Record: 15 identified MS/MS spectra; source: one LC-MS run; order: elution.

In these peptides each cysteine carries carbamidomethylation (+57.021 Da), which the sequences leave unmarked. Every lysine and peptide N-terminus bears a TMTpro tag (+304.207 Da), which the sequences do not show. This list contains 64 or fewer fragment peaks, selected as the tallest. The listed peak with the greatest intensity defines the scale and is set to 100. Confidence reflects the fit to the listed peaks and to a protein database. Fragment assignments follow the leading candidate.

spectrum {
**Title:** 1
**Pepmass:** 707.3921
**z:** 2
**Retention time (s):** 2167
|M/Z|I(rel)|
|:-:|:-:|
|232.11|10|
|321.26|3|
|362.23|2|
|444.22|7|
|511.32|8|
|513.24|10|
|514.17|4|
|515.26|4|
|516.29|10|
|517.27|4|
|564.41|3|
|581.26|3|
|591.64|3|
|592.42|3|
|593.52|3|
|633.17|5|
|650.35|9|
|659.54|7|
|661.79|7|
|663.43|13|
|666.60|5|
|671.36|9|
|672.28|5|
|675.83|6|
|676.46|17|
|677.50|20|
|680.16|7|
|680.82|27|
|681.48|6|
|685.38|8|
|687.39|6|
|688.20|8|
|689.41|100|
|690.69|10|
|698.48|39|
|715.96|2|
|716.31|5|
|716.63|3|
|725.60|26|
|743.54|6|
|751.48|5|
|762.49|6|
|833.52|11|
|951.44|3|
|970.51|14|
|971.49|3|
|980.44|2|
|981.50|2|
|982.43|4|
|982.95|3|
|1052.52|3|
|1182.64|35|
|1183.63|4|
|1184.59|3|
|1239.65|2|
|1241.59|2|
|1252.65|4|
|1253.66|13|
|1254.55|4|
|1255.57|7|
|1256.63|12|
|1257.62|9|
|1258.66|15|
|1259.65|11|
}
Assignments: y2 (232.11) | b1 (362.23) | y4 (444.22) | b3 (564.41) | y5 (581.26) | b4 (663.43) | p-H2O 2+ (698.48) | y7 (751.48) | b5 (762.49) | b6 (833.52) | y9 (951.44) | b7 (970.51) | b7 13C (971.49) | y10 (1052.52) | b9 (1182.64) | b9 13C (1183.63) | b10 (1239.65)
Candidate sequences: {"GTTVVAHPDGR": "99%"}

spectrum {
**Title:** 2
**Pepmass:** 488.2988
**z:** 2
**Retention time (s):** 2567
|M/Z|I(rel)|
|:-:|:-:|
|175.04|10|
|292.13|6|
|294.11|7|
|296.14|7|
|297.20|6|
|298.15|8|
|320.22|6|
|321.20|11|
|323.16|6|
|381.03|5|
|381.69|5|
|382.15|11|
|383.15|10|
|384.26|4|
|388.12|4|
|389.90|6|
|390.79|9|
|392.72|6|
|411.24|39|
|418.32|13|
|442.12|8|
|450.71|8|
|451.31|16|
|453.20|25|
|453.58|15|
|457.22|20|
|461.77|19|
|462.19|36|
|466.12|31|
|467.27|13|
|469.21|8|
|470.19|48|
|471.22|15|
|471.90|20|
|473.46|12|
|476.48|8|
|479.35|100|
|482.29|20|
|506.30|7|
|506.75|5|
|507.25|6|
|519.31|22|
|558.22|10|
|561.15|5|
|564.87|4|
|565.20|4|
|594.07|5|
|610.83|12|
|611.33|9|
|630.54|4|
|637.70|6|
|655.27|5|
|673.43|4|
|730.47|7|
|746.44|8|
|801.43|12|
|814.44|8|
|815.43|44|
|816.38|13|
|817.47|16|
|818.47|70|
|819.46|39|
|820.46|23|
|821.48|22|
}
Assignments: y1 (175.04) | b1 (418.32) | y5 (457.22) | p-H2O 2+ (479.35) | b2 (519.31) | y6 (558.22) | b4-H2O (655.27) | b4 (673.43) | b5 (730.47) | b6 (801.43)
Candidate sequences: {"LTPGGAR": "95%"}

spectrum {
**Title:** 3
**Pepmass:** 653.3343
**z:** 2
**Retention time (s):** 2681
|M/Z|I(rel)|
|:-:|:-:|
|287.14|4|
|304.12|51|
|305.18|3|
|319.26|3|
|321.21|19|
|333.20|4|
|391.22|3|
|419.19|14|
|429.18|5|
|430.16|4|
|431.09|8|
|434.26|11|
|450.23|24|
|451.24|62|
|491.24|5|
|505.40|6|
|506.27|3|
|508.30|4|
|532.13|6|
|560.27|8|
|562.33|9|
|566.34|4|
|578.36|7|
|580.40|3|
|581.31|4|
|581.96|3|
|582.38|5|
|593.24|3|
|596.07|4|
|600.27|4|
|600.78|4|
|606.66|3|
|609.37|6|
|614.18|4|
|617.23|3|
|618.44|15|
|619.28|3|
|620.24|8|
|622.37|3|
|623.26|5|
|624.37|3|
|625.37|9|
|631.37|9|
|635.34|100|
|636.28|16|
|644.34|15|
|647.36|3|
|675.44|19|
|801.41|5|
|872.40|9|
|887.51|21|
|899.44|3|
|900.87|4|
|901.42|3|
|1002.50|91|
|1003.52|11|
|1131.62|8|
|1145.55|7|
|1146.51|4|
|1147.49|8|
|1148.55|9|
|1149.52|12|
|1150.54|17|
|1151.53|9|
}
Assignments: y2-NH3 (287.14) | y2 (304.12) | y3 (419.19) | b1 (434.26) | b2 (505.40) | b2 13C (506.27) | b3 (562.33) | y5-NH3 (614.18) | y5 (631.37) | p-H2O 2+ (644.34) | b4 (675.44) | y7 (801.41) | y8 (872.40) | b6 (887.51) | b7 (1002.50) | b7 13C (1003.52) | b8 (1131.62)
Candidate sequences: {"EAGLPDDER": "99%"}

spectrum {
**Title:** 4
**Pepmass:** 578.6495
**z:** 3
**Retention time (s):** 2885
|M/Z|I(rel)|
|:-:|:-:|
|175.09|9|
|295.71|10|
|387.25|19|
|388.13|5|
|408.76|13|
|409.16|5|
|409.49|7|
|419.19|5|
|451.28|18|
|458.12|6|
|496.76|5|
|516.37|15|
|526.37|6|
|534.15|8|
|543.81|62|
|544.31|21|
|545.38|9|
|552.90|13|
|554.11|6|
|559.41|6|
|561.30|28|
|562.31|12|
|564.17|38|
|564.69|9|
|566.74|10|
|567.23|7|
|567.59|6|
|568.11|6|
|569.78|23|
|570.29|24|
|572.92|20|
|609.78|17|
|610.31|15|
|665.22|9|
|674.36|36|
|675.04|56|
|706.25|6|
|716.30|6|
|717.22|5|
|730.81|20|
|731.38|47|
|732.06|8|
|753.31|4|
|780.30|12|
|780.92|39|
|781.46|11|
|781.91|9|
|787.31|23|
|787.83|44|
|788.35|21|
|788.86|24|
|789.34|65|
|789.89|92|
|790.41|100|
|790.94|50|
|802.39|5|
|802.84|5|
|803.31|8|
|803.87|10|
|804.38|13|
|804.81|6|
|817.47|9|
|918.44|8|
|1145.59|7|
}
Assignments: y1 (175.09) | b2 2+ (295.71) | y3 (387.25) | y3 13C (388.13) | b4 2+ (408.76) | y7 2+ (409.49) | y4 (516.37) | b8 2+ (609.78) | b9 2+ (674.36) | y6 (716.30) | b10 2+ (731.38) | b11 2+ (780.30) | y7 (817.47) | y8 (918.44)
Candidate sequences: {"ERPETTAEEIVR": "99%"}

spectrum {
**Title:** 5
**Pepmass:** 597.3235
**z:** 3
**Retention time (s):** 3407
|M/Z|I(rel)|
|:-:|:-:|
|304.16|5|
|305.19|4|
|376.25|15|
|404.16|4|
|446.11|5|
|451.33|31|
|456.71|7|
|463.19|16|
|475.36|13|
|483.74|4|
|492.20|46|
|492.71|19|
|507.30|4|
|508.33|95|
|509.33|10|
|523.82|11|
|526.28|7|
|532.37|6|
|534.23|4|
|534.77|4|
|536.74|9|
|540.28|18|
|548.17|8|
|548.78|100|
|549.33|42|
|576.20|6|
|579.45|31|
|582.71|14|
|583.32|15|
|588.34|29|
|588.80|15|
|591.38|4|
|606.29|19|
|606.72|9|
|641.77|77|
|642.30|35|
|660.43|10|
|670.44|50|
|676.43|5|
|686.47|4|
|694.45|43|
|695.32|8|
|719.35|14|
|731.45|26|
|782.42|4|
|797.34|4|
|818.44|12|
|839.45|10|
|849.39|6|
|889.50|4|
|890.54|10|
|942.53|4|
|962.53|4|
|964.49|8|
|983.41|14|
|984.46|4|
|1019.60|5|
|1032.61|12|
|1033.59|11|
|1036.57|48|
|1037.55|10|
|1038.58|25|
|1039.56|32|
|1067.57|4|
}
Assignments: y5 2+ (404.16) | y1 (451.33) | b5 2+ (456.71) | b6 2+ (492.20) | y2 (508.33) | y2 13C (509.33) | b7 2+ (548.78) | y3 (579.45) | b8 2+ (606.29) | b9 2+ (641.77) | b10 2+ (670.44) | y4-H2O (676.43) | y4 (694.45) | y4 13C (695.32) | b4 (797.34) | b6 (983.41) | b6 13C (984.46)
Candidate sequences: {"SNYQDAIDAGK": "99%"}

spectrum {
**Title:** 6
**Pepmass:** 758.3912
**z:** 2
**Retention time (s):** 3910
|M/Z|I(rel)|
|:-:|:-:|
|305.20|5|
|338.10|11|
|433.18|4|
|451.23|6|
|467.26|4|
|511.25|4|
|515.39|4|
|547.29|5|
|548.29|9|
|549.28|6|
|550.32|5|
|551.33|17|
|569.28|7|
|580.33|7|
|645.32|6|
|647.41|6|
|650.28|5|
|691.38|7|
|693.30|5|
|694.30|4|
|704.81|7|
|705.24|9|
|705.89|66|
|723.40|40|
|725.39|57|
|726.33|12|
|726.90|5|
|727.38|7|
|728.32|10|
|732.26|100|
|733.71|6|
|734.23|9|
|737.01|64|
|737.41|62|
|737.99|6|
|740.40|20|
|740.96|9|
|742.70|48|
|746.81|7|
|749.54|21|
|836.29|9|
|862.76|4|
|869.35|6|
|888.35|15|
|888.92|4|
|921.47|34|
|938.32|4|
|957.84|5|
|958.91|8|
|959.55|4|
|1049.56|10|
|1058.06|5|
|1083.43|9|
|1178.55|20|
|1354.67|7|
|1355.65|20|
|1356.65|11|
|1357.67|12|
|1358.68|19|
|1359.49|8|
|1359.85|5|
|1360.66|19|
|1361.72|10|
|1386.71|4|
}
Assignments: y2 (338.10) | b1 (433.18) | y3 (467.26) | b3 (647.41) | b4 (734.23) | p-H2O 2+ (749.54) | y6 (869.35) | b6 (1049.56) | y8 (1083.43) | b7 (1178.55)
Candidate sequences: {"QTISWEEYR": "90%"}

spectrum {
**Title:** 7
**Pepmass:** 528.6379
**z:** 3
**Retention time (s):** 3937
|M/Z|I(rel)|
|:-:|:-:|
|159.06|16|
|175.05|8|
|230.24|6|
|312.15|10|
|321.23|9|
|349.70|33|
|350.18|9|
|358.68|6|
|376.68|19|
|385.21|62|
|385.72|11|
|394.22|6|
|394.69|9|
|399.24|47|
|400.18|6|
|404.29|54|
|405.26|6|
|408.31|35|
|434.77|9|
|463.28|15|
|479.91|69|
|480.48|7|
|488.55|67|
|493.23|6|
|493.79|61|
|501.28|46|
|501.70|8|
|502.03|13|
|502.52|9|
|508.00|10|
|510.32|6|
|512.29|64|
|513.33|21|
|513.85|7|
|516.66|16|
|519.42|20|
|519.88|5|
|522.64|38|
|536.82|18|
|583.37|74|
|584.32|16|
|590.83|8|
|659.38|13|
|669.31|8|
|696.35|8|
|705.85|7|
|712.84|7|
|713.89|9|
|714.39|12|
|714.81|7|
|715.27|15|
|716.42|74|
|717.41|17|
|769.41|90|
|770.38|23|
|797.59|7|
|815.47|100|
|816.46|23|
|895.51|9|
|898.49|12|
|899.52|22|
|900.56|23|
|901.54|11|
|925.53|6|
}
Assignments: Imm-W (159.06) | y1 (175.05) | y2 (312.15) | b5 2+ (358.68) | y6 2+ (385.21) | y11 3+ (394.22) | y3 (399.24) | y3 13C (400.18) | b1 (404.29) | b1 13C (405.26) | b6 2+ (408.31) | y7 2+ (434.77) | y8 2+ (463.28) | b7 2+ or b2 (501.28) | y4 (512.29) | y4 13C (513.33) | y9 2+ (513.85) | p-H2O 3+ (522.64) | b8 2+ (536.82) | y5 (583.37) | y5 13C (584.32) | y11 2+ (590.83) | b4 (659.38) | b11-H2O 2+ (696.35) | b11 2+ (705.85) | b5 (716.42) | b5 13C (717.41) | y6 (769.41) | y6 13C (770.38) | b6 (815.47) | b6 13C (816.46) | y8 (925.53)
Candidate sequences: {"VPGTGVWALSHR": "99%"}

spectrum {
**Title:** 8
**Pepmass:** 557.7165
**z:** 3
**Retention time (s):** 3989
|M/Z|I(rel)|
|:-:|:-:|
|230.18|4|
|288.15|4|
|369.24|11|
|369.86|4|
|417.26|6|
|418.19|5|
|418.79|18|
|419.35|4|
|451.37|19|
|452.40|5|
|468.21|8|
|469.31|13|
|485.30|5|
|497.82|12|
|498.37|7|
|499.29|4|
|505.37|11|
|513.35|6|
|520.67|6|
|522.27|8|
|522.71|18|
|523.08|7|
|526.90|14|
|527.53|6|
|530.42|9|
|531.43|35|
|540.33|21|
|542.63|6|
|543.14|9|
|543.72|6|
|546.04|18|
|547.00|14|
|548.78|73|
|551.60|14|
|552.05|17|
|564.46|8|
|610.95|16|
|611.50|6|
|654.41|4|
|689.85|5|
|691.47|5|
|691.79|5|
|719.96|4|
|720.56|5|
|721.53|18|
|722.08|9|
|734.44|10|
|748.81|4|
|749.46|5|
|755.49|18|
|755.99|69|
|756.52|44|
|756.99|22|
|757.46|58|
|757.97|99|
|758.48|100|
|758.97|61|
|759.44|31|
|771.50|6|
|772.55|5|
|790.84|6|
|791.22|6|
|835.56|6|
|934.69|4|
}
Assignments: b1 2+ (369.24) | y1 (451.37) | y1 13C (452.40) | b3 2+ (469.31) | b4 2+ (497.82) | p-H2O 3+ (552.05) | y2 (564.46) | b6 2+ (610.95) | y4 (734.44) | y5 (835.56) | y6 (934.69)
Candidate sequences: {"KVTGLIK": "90%"}

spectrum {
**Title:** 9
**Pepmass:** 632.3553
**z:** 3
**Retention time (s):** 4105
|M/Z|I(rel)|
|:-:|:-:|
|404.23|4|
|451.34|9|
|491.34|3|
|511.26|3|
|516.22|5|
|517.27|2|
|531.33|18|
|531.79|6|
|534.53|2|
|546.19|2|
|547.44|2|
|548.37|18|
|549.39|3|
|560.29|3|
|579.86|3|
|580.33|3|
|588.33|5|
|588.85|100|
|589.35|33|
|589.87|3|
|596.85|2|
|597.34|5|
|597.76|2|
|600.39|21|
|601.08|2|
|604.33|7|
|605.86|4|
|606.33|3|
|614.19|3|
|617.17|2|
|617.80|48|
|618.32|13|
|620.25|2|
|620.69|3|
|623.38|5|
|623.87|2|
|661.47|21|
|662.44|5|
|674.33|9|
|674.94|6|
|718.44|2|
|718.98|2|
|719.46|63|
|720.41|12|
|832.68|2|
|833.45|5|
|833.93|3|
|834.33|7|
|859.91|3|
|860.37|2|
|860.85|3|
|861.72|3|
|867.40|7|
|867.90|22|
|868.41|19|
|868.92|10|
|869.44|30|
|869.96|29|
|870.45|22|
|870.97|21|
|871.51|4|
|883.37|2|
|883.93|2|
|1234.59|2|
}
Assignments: y1 (451.34) | b1 (491.34) | y6 2+ or y2-NH3 (531.33) | y2 (548.37) | y2 13C (549.39) | b6 2+ (560.29) | y7 2+ (588.85) | b2 (604.33) | b7 2+ (617.80) | y3 (661.47) | y3 13C (662.44) | b8 2+ (674.33) | b3 (719.46) | b3 13C (720.41) | b7 (1234.59)
Candidate sequences: {"WIDDREDLPK": "99%"}

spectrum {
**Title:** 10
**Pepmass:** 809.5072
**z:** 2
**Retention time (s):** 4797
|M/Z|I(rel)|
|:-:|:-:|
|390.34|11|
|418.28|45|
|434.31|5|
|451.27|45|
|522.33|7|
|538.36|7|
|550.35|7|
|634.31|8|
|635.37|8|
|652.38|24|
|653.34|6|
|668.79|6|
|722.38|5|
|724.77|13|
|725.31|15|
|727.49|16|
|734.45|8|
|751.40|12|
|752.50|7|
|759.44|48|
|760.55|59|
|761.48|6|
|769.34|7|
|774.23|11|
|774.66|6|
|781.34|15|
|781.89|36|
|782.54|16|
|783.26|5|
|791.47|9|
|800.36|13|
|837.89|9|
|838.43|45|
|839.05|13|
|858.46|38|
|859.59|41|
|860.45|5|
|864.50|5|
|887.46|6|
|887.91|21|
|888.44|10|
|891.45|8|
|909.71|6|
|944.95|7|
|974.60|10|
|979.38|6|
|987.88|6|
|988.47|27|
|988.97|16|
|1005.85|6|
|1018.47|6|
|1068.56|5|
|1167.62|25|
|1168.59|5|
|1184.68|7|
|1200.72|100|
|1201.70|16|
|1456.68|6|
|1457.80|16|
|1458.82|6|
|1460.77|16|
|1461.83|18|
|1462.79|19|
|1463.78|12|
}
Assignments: a1 (390.34) | b1 (418.28) | y1-NH3 (434.31) | y1 (451.27) | y2 (550.35) | b4 (759.44) | y4 (760.55) | y4 13C (761.48) | p-H2O 2+ (800.36) | b5 (858.46) | y5 (859.59) | y5 13C (860.45) | y6 (974.60) | b7 (1068.56) | b8 (1167.62) | b8 13C (1168.59) | y8 (1200.72) | y8 13C (1201.70)
Candidate sequences: {"LPEDVPLVK": "99%"}

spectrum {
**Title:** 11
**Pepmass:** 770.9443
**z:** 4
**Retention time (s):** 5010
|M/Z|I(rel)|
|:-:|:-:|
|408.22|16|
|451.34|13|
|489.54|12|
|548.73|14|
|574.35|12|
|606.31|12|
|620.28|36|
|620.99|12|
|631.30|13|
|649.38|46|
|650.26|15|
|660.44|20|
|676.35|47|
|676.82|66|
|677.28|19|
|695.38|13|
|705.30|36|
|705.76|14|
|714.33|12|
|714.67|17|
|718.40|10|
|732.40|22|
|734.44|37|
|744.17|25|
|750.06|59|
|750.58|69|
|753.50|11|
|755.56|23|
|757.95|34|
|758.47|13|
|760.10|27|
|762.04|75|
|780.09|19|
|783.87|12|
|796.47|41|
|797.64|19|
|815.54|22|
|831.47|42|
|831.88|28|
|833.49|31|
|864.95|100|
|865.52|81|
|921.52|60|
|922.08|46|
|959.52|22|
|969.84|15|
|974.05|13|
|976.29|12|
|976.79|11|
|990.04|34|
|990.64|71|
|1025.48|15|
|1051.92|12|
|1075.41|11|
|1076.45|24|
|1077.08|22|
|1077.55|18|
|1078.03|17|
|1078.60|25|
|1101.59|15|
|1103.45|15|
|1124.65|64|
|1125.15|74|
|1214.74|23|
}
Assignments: y10 2+ (574.35) | b10 2+ (620.28) | b4 (631.30) | b11 2+ (676.82) | b5 (732.40) | b13 2+ (762.04) | y15 2+ (780.09) | b6-H2O (815.54) | b6 (833.49) | y17 2+ or y26 3+ (864.95) | y18 2+ (921.52) | b27 3+ (969.84) | y19 2+ (990.04) | y20 2+ (1025.48) | y21 2+ (1076.45) | y22 2+ (1124.65)
Candidate sequences: {"LAAATTPTAHLGLGLAAVGRPGYLTLDR": "99%"}

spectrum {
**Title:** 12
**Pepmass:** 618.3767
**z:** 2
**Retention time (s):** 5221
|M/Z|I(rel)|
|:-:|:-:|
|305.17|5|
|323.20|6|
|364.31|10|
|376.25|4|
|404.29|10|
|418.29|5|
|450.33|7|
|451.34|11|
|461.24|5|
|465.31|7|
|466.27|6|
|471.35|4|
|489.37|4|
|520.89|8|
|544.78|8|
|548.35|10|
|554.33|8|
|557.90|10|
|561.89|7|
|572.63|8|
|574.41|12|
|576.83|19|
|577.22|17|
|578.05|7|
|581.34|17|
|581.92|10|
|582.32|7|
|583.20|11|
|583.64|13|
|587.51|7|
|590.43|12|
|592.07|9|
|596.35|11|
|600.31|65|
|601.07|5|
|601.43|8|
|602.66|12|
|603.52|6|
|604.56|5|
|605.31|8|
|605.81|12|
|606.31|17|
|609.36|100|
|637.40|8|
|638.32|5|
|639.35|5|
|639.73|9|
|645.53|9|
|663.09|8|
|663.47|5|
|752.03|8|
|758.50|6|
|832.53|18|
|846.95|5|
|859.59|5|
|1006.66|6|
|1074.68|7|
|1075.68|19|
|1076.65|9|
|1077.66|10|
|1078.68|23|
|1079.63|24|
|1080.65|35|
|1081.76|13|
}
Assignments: a1 (376.25) | b1 (404.29) | p-H2O 2+ (609.36) | b4 (645.53) | y8 (832.53) | b6 (859.59)
Candidate sequences: {"VGALLTAMR": "95%"}

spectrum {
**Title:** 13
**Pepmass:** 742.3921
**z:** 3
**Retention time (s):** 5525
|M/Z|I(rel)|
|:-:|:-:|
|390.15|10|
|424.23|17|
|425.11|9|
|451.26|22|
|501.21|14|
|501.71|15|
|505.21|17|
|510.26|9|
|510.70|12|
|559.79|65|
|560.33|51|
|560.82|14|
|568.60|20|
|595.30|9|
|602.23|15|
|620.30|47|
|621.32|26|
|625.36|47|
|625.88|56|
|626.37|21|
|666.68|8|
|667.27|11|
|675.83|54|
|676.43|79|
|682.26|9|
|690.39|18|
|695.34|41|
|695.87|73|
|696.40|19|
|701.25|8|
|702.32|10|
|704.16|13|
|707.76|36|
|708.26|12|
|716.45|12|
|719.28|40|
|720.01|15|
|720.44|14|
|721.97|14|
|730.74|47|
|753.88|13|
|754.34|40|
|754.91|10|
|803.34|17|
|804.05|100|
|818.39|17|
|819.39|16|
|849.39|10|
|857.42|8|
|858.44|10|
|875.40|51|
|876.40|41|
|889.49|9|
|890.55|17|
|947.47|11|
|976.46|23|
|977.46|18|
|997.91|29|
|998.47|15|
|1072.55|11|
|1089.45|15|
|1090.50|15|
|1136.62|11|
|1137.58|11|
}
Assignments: y4 (390.15) | y5 (505.21) | y6-H2O (602.23) | y6 (620.30) | b10 2+ (625.36) | b11 2+ (675.83) | b12-H2O 2+ (695.34) | y7-NH3 (702.32) | y7 (719.28) | b13 2+ (754.34) | y8 (818.39) | b6 (849.39) | y9-H2O (857.42) | y9 (875.40) | y10 (976.46) | y10 13C (977.46) | y11 (1089.45) | b9 (1136.62)
Candidate sequences: {"GTADSITSVLTGVVDDGTGR": "99%"}

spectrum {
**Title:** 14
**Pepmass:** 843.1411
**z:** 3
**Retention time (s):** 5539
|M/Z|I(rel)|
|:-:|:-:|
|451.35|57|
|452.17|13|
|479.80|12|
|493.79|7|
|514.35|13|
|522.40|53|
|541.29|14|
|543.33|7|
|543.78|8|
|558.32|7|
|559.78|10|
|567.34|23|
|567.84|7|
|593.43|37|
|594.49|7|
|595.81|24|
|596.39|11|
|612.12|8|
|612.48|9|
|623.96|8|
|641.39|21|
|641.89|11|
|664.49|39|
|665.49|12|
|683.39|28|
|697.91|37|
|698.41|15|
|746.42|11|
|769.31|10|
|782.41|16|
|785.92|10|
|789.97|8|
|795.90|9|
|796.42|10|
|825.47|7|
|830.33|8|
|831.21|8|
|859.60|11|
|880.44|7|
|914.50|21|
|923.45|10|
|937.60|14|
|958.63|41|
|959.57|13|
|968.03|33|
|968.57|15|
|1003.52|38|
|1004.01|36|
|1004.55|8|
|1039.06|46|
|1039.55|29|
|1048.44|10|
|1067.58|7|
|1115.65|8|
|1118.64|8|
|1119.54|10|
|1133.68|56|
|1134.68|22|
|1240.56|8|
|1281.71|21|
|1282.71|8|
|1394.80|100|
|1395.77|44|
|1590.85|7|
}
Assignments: y1 (451.35) | y1 13C (452.17) | b6 2+ (479.80) | b2-H2O (514.35) | y2 (522.40) | y9-H2O 2+ (558.32) | y9 2+ (567.34) | y3 (593.43) | y3 13C (594.49) | y10 2+ (623.96) | b8 2+ (641.39) | y4 (664.49) | y4 13C (665.49) | b9 2+ (697.91) | b4 (746.42) | b11 2+ (796.42) | b5 (859.60) | y6 (880.44) | b14-H2O 2+ (923.45) | y7 (937.60) | b6 (958.63) | b6 13C (959.57) | b15 2+ (968.03) | b16 2+ (1003.52) | b17 2+ (1039.06) | y17 2+ (1048.44) | y9-H2O (1115.65) | b7 (1118.64) | y9 (1133.68) | y9 13C (1134.68) | b8 (1281.71) | b8 13C (1282.71) | b9 (1394.80) | b9 13C (1395.77) | b11 (1590.85)
Candidate sequences: {"QVDVLVCYLPVGSEAAAK": "99%"}

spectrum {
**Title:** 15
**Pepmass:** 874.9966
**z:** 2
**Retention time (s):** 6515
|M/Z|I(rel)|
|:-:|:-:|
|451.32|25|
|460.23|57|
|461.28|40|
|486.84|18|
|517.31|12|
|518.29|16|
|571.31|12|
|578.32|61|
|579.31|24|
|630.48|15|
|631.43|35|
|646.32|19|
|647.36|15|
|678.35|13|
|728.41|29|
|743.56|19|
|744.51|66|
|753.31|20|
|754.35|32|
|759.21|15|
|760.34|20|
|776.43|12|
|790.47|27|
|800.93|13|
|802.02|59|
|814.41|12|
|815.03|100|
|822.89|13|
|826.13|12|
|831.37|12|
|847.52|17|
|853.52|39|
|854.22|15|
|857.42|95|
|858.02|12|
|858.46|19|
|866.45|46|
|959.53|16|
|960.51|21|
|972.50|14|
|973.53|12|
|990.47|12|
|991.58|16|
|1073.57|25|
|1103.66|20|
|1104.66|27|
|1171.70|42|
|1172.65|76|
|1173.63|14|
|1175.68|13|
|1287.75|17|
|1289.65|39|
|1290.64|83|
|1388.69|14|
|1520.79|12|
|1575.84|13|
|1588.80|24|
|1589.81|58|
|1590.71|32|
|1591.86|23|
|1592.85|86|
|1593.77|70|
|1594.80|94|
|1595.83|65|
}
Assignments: y3 (460.23) | b3 (578.32) | b3 13C (579.31) | y5 (646.32) | b5 (790.47) | y7 (858.46) | p-H2O 2+ (866.45) | y8 (959.53) | b7-H2O (972.50) | b7 (990.47) | b8 (1103.66) | y10 (1171.70) | b10 (1289.65)
Candidate sequences: {"GTDVLTVLADWVR": "90%"}

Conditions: The sample material stems from Streptomyces formicae. Experimental condition: material: whole-cell biomass; medium: SFM agar; time: 5 days growth. The protease used was trypsin. These are CID spectra acquired on Orbitrap Eclipse. Fragment masses are of low resolution, good to about 0.5 m/z.